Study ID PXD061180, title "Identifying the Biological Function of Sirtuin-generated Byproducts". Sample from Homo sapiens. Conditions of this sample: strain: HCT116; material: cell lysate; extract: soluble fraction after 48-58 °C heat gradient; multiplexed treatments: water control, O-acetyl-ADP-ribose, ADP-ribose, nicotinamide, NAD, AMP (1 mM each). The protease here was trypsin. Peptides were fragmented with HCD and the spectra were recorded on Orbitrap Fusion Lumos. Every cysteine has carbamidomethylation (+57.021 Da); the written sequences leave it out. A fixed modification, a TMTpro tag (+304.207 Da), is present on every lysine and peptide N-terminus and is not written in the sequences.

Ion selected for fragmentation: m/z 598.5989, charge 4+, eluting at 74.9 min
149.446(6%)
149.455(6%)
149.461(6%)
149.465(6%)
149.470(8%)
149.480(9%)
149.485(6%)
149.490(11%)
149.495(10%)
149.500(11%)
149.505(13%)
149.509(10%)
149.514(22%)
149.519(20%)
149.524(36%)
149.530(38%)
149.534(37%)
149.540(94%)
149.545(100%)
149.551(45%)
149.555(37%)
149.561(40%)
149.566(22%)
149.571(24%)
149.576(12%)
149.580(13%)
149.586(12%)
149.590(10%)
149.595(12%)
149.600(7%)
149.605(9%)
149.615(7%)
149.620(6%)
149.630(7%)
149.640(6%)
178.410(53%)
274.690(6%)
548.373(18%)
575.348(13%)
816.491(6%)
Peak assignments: -
Peptide call: no peptide assigned